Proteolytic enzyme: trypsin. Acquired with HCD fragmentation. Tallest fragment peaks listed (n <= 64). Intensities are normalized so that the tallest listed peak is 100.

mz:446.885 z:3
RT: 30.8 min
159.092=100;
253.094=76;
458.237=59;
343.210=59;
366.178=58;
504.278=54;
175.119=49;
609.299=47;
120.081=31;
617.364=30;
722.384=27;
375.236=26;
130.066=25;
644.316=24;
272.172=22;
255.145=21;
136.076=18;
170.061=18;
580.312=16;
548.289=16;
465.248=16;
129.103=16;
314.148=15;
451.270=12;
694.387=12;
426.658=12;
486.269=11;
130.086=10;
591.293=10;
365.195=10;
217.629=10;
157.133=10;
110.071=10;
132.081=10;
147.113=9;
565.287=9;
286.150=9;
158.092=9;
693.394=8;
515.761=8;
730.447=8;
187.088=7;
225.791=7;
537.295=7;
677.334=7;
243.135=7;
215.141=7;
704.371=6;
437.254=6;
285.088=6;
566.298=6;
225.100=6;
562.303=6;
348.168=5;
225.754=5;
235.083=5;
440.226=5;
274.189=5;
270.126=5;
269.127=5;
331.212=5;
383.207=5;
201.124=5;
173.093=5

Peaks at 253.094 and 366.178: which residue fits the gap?
The spacing of 113.084 matches leucine or isoleucine (L/I), whose residue mass is 113.084.

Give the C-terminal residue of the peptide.
It is arginine (R).

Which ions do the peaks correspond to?
110.07 -> imm(H); 158.09 -> y1-NH3; 159.09 -> imm(W); 175.12 -> y1; 201.12 -> int(VT); 225.10 -> a2; 235.08 -> b2-H2O; 253.09 -> b2; 255.15 -> y2-NH3; 272.17 -> y2; 314.15 -> y5-NH3(2+); 343.21 -> y3; 366.18 -> b3; 437.25 -> a4; 440.23 -> y4-H2O; 451.27 -> int(HIVT); 458.24 -> y4; 465.25 -> b4; 548.29 -> b5-H2O; 566.30 -> b5; 644.32 -> y5; 677.33 -> b6-H2O

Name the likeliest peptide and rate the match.
  N[Deamidated]HIVTEWDAPR | 99%